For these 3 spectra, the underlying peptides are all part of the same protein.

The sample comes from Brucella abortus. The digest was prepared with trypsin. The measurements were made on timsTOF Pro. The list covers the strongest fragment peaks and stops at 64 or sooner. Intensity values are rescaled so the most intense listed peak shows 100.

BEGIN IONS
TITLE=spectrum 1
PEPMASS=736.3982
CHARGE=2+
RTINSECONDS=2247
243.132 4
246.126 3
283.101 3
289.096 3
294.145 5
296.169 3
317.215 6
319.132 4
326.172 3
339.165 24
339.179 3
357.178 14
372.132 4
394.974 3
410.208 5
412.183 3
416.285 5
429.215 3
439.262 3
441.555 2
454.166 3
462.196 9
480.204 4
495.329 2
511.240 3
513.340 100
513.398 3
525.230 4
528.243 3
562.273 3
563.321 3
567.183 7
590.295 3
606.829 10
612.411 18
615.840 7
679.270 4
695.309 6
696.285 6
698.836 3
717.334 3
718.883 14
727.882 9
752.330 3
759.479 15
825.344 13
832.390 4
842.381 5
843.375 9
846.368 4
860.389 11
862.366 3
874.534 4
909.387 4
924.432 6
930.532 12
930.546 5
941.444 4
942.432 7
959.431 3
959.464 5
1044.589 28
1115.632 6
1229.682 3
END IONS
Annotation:
317.215: y3 +IGK
416.285: y4 +V
513.340: y5 +P
612.411: y6 +V
759.479: y7 +F
930.546: y9 +GN
1044.589: y10 +N
1115.632: y11 +A
1229.682: y12 +N
243.132: b2 +EL
357.178: b3 +N
860.389: b8
959.464: b9 +V
606.829: y12-17(2+)
339.165: b3-18
410.208: b4-18
525.230: b5-17
695.309: b7-18
696.285: b7-17
842.381: b8-18
843.375: b8-17
941.444: b9-18
942.432: b9-17
727.882: parent-17(2+)
Call: ELNANGNFVPVIGK
Confidence: 0.99

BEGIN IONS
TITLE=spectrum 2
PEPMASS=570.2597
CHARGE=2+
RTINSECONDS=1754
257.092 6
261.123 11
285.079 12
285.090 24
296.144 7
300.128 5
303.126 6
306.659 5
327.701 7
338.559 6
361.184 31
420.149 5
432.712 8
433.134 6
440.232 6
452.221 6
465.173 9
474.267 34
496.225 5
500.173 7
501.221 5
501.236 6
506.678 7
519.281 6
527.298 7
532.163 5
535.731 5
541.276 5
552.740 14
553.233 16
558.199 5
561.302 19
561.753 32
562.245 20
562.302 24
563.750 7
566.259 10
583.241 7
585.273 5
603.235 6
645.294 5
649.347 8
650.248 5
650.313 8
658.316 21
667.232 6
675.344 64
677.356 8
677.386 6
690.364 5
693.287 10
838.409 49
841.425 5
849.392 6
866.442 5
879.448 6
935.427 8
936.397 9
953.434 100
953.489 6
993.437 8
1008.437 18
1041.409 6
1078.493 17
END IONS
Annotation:
361.184: y3 +ADR
474.267: y4 +L
561.302: y5 +S
675.344: y6 +N
838.409: y7 +Y
953.434: y8 +D
465.173: b3 +WDY
658.316: y6-17
935.427: y8-18
936.397: y8-17
561.753: parent-17(2+)
Call: WDYNSLADR
Confidence: 0.99

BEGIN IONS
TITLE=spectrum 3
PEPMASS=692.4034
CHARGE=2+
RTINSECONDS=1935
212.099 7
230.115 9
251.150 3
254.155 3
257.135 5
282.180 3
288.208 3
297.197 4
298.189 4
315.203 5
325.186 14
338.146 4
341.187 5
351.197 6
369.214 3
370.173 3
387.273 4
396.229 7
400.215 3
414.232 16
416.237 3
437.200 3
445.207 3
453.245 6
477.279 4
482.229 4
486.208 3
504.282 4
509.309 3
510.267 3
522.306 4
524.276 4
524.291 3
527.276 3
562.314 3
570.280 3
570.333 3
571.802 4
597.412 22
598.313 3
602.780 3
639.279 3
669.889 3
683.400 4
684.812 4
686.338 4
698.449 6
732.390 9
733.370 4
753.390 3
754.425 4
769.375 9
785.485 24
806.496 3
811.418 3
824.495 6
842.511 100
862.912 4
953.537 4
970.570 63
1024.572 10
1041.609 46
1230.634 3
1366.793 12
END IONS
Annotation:
288.208: y2 +IR
387.273: y3 +V
597.412: y5 +PI
698.449: y6 +T
785.485: y7 +S
842.511: y8 +G
970.570: y9 +Q
1041.609: y10 +A
230.115: b3 +AAS
414.232: b5 +LA
686.338: b8 +QGS
824.495: y8-18
953.537: y9-17
477.279: y9-17(2+)
1024.572: y10-17
325.186: b4-18
396.229: b5-18
524.276: b6-18
769.375: b9-18
683.400: parent-18(2+)
Call: AASLAQGSTPIVIR
Confidence: 0.99

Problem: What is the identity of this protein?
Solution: ABC transporter, periplasmic substrate-binding protein (BruAb2_0113, Q579X1).

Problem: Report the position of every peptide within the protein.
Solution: ELNANGNFVPVIGK (214-227), AASLAQGSTPIVIR (228-241), WDYNSLADR (242-250).

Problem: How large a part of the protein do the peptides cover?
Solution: 10% of the sequence (37 out of 367 residues).